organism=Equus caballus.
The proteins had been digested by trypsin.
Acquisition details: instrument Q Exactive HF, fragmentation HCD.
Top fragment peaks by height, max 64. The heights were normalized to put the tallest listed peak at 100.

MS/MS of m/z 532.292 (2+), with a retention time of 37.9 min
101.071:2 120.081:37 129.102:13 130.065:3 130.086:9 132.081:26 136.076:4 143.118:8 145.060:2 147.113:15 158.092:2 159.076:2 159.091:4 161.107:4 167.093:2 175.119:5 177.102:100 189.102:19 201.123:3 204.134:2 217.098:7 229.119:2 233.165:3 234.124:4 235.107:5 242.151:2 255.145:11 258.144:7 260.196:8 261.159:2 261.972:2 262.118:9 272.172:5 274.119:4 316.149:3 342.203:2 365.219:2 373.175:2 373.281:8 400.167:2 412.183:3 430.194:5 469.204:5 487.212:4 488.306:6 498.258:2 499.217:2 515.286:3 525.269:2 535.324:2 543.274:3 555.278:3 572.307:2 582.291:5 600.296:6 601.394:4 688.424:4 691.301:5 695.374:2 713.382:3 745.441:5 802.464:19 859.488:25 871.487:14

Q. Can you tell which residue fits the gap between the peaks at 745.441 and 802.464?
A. The peaks are 57.023 apart, matching glycine (G) with residue mass 57.021.

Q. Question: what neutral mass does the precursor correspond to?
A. 1062.569 Da, which is the difference m/z − 1.00728 multiplied by 2.

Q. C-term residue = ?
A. It is lysine (K).

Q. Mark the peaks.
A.
120.081	immonium F
129.102	y1-H2O
130.086	y1-NH3
145.060	int. GS
147.113	y1
177.102	a1
201.123	int. SL
229.119	int. LD
234.124	a2
258.144	int. GSL
260.196	y2
262.118	b2
316.149	int. SLD
342.203	int. LDL
373.281	y3
488.306	y4
601.394	y5
688.424	y6
691.301	b7
745.441	y7
802.464	y8
859.488	y9

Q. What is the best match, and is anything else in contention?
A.
1. (cam)-FGGGSLDLLK (prob. 85%)

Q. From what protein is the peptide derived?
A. Trifunctional enzyme subunit alpha, mitochondrial (HADHA, F6TVY8), residues 617 to 626; the same sequence is also encoded elsewhere (other genes: 1).